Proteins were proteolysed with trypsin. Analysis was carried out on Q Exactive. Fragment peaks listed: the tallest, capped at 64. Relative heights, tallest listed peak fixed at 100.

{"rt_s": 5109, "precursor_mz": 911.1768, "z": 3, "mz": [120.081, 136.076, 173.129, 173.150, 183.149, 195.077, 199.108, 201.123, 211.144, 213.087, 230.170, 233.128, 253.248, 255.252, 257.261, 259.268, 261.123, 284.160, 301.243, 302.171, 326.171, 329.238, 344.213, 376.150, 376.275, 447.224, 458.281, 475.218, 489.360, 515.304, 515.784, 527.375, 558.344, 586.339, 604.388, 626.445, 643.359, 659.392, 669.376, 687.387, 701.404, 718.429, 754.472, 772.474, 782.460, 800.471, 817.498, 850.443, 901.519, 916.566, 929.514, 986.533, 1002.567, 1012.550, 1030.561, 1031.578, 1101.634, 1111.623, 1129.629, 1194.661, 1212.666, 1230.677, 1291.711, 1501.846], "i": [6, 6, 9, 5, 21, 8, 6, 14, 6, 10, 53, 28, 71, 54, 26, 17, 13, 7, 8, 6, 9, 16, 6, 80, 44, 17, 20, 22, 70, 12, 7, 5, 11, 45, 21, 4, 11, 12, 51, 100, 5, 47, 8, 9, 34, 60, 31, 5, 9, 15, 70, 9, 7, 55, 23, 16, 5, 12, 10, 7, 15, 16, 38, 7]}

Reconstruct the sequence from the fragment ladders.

With m/z 911.1768 and charge 3+, the precursor has a neutral mass of 2730.509 Da.

y ladder from the C-terminus, baseline water + proton = 19.018:
y1 376.275: +357.257 = K(+229.16)
y2 489.360: +113.085 = L/I
y3 604.388: +115.028 = D
y4 718.429: +114.041 = N
y5 817.498: +99.069 = V
y6 916.566: +99.068 = V
y8 1194.661: +278.095 = a gap that fits D + Y, or F + M, or M + M(+15.99) (order open)
y9 1291.711: +97.050 = P
y11 1501.846: +210.135 = a gap that fits L/I + P (order open)
Subtracting the last y ion from MH+: 1229.67 = unidentified residues

b ladder as read from the N-terminus, with a proton (1.007) as the base:
b1 329.238: +328.231 = V with the terminal +229.16
b2 458.281: +129.043 = E
b3 515.304: +57.023 = G
b4 586.339: +71.035 = A
b5 687.387: +101.048 = T
b6 800.471: +113.084 = L/I
b7 929.514: +129.043 = E
b8 1030.561: +101.047 = T
b9 1129.629: +99.068 = V
b10 1230.677: +101.048 = T

Together the steps give (+229.16)-VEGATLETVT(210.135 Da)P(278.095 Da)VVNDLK(+229.16), with each open stretch written as its mass. Any L could be I.

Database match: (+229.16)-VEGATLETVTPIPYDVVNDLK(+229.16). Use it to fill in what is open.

210.135: PI, 210.137 by calculation
278.095: YD, 278.090 by calculation
Its calculated mass is 2730.510 Da, and the precursor gives 2730.509.

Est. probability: 99%
Fragment assignments: 687.39 b5, 376.15 int PYD, 929.51 b7, 489.36 y2, 800.47 b6, 1012.55 b8-H2O, 230.17 whole tag, 669.38 b5-H2O, 718.43 y4, 586.34 b4, 376.28 y1, 1291.71 y9, 782.46 b6-H2O, 817.50 y5, 233.13 int PY-CO, 1030.56 b8, 475.22 int PYDV, 604.39 y3, 183.15 int PI-CO, 458.28 b2, 329.24 b1, 1230.68 b10, 1212.67 b10-H2O, 916.57 y6, 201.12 int TV, 261.12 int PY, 659.39 a5, 515.30 b3, 1111.62 b9-H2O, 558.34 a4, 1129.63 b9, 772.47 a6, 173.13 int TV-CO, 901.52 a7, 301.24 a1, 1501.85 y11, 284.16 int TVT-H2O, 1194.66 y8, 1002.57 a8, 302.17 int TVT, 136.08 immonium Y, 211.14 int PI, 199.11 int TP, 1101.63 a9, 701.40 y4-NH3